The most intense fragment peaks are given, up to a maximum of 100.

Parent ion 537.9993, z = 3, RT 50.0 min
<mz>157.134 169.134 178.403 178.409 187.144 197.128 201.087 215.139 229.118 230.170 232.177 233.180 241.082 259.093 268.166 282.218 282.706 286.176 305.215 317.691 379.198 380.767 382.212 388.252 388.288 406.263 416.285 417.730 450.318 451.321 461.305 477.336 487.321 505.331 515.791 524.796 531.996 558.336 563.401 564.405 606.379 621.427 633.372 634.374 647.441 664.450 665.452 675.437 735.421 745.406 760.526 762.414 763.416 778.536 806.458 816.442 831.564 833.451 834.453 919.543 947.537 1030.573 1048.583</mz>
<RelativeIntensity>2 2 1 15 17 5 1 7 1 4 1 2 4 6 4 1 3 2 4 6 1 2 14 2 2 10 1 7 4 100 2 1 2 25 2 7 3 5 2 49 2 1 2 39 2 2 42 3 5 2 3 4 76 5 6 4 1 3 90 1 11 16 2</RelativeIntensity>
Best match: (tmtpro)-TVEEALTIK(tmtpro), very high
Mods: a TMTpro tag on the N-terminus and a TMTpro tag on K9; Explained intensity: 85%; Cleavages seen: 8 of 8; Protein: Iron-sulfur cluster assembly enzyme ISCU (ISCU, Q9H1K1); Measured neutral mass: 1610.976 Da; Residues whose order the peaks leave open: none
Ion assignments: 451.321 y1 | 564.405 y2 | 282.706 y2^2 | 665.452 y3 | 778.536 y4 | 406.263 b1 | 505.331 b2 | 634.374 b3 | 763.416 b4 | 834.453 b5 | 947.537 b6 | 1048.583 b7 | 647.441 y3-18 | 760.526 y4-18 | 380.767 y4-18^2 | 831.564 y5-18 | 416.285 y5-18^2 | 487.321 b2-18 | 745.406 b4-18 | 816.442 b5-18 | 1030.573 b7-18 | 477.336 a2 | 606.379 a3 | 735.421 a4 | 806.458 a5 | 919.543 a6 | 531.996 prec-18^3 | 187.144 internal LT-28 | 197.128 internal LT-18 | 201.087 internal EA | 215.139 internal LT | 229.118 internal VE | 241.082 internal EE-18 | 259.093 internal EE | 268.166 internal ALT-18 | 286.176 internal ALT | 305.215 intact tag

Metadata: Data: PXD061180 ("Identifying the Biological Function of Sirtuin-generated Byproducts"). Derived from Homo sapiens. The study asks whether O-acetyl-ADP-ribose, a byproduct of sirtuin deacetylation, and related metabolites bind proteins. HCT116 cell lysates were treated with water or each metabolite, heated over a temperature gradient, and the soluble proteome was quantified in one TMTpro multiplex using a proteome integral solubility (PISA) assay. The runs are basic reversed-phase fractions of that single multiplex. Conditions of this sample: strain: HCT116; material: cell lysate; extract: soluble fraction after 48-58 °C heat gradient; multiplexed treatments: water control, O-acetyl-ADP-ribose, ADP-ribose, nicotinamide, NAD, AMP (1 mM each). Digestion protease: trypsin. Fragment spectra were generated by HCD and measured on Orbitrap Fusion Lumos.